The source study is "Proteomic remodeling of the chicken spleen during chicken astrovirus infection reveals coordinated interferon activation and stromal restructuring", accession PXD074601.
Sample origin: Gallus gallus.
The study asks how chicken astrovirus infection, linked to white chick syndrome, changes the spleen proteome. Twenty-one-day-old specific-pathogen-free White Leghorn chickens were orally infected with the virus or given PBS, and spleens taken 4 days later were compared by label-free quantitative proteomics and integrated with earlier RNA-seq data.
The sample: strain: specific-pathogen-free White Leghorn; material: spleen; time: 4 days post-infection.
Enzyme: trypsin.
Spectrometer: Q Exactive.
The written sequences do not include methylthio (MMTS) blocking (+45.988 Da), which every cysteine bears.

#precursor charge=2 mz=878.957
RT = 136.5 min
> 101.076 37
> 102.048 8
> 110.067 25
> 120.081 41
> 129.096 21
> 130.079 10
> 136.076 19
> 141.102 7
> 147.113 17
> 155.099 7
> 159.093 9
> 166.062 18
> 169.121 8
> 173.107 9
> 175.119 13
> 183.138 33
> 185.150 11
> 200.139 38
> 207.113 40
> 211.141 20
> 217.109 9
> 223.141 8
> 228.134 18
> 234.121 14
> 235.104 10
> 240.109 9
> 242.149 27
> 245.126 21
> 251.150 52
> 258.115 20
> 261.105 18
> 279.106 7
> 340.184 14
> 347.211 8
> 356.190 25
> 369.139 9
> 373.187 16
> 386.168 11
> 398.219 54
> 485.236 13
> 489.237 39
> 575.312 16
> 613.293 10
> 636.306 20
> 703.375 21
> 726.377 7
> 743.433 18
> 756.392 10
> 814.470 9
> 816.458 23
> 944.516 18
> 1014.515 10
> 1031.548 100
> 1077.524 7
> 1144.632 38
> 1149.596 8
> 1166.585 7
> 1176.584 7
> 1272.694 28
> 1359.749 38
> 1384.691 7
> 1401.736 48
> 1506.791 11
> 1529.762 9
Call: NLQEQISQLQSELAR (confidence 90%)
PTMs: none
Elemental formula: C73H125N23O27
Theoretical neutral mass: 1755.9115 Da
Intensity explained: 35%
Bonds covered: 10 of 14
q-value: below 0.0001
Protein match: Nucleoprotein TPR (TPR, A0A8V0ZIK0)
Protein positions: 1603-1617
Stretches of unproven order: N1-L2, S11-A14
Peak assignments:
> 101.076 37 none
> 102.048 8 none
> 110.067 25 none
> 120.081 41 none
> 129.096 21 none
> 130.079 10 none
> 136.076 19 none
> 141.102 7 none
> 147.113 17 none
> 155.099 7 none
> 159.093 9 none
> 166.062 18 none
> 169.121 8 none
> 173.107 9 none
> 175.119 13 y1
> 183.138 33 none
> 185.150 11 none
> 200.139 38 a2
> 207.113 40 none
> 211.141 20 none
> 217.109 9 none
> 223.141 8 none
> 228.134 18 b2
> 234.121 14 none
> 235.104 10 none
> 240.109 9 none
> 242.149 27 none
> 245.126 21 none
> 251.150 52 none
> 258.115 20 none
> 261.105 18 none
> 279.106 7 none
> 340.184 14 none
> 347.211 8 none
> 356.190 25 b3
> 369.139 9 none
> 373.187 16 none
> 386.168 11 internal QEQ
> 398.219 54 none
> 485.236 13 b4
> 489.237 39 none
> 575.312 16 y5
> 613.293 10 b5
> 636.306 20 none
> 703.375 21 y6
> 726.377 7 b6
> 743.433 18 none
> 756.392 10 y13-H2O++
> 814.470 9 none
> 816.458 23 y7
> 944.516 18 y8
> 1014.515 10 y9-NH3
> 1031.548 100 y9
> 1077.524 7 none
> 1144.632 38 y10
> 1149.596 8 none
> 1166.585 7 none
> 1176.584 7 none
> 1272.694 28 y11
> 1359.749 38 none
> 1384.691 7 none
> 1401.736 48 y12
> 1506.791 11 none
> 1529.762 9 none
Likely also present: IHFPLATYAPVISAEK [z=2] - 147.113 = y1, 251.150 = b2, 398.219 = b3, 743.433 = y7, 814.470 = y8, 1359.749 = y13